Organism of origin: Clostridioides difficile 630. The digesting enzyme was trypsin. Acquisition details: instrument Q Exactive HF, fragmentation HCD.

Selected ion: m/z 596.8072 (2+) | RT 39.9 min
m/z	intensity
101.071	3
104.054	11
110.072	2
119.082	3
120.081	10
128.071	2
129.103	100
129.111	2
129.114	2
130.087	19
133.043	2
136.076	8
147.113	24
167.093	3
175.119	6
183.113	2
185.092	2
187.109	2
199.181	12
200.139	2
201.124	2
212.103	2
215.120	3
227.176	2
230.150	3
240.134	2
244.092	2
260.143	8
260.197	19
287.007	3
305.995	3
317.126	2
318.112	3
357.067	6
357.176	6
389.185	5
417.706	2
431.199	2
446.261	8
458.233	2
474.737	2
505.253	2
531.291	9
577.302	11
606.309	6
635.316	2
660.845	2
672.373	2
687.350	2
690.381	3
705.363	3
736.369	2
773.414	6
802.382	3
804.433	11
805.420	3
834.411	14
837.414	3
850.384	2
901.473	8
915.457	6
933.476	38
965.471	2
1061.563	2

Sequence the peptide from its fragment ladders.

Since the precursor at m/z 596.8072 has charge 2+, its neutral mass is 1191.600 Da.

y-ion series, C-terminus onward, starting at 19.018 (water plus a proton):
y1 147.113: +128.095 = K
y2 260.197: +113.084 = L/I
y(n) 446.261: +186.064 = a gap (could be W, or A + D, or E + G, in either order)
y(n) 577.302: +131.041 = M
y(n) 690.381: +113.079 = L/I
y(n) 804.433: +114.052 = N
y(n) 933.476: +129.043 = E
y(n) 1061.563: +128.087 = K
Gap between the last y ion and the whole peptide (MH+): 131.04 = M

Take a proton (1.007) as the start and read the b series from the N-terminus:
b2 260.143: +259.136 = a gap (could be K + M, in either order)
b3 389.185: +129.042 = E

Sequence with mass gaps: MKENLM[186.064]LK. Leu and Ile weigh the same, so both are written L.

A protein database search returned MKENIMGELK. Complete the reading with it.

186.064 = GE (calculated 186.064)
The whole peptide comes to 1191.599 Da, against 1191.600 measured.

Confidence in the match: 99%
Matched peaks: 147.11 y1 +K, 260.20 y2 +L, 446.26 y4 +GE, 577.30 y5 +M, 690.38 y6 +I, 804.43 y7 +N, 933.48 y8 +E, 1061.56 y9 +K, 531.29 y9 2+, 260.14 b2 +MK, 389.19 b3 +E, 129.10 y1-H2O, 130.09 y1-NH3, 672.37 y6-H2O, 915.46 y8-H2O, 458.23 y8-H2O 2+, 244.09 internal-EN, 318.11 internal-MGE, 357.18 internal-ENI, 431.20 internal-IMGE, 104.05 Imm-M